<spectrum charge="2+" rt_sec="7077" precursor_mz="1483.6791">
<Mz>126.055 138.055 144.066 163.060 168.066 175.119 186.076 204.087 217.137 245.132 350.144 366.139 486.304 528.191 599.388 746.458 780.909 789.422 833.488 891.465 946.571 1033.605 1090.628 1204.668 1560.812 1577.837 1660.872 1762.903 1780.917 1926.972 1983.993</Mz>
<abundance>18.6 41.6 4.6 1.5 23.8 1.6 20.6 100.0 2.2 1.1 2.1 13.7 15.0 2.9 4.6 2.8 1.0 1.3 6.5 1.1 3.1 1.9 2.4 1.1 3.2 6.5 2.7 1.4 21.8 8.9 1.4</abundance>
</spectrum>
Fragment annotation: y1 (175.119); y4 (486.304); y5 (599.388); y6 (746.458); y7 (833.488); y8 (946.571); y9 (1033.605); y10 (1090.628); y11 (1204.668); b2 (245.132); a2 (217.137); HexNAc fragment (138.055); HexNAc fragment (144.066); HexNAc-2H2O (168.066); HexNAc-H2O (186.076); HexNAc (204.087); HexHexNAc (366.139); Hex2HexNAc (528.191); Y0++ (789.422); Y0 (1577.837); Y1 (1780.917); Y1+Fuc (1926.972); Y2 (1983.993)
Ranking:
1. MIENGSLSFLPTLR plus an N-glycan near 1388 Da; its composition is open, taking the precursor as the M+1 isotope peak - 90%

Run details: Species: Homo sapiens. Recorded for this sample: material: intervertebral disc; extract: 4M guanidine hydrochloride extract, tryptic peptides; fraction: high pH reversed-phase fraction 2. The digestion used trypsin. Spectra were acquired by HCD fragmentation; the instrument was Orbitrap Fusion Lumos.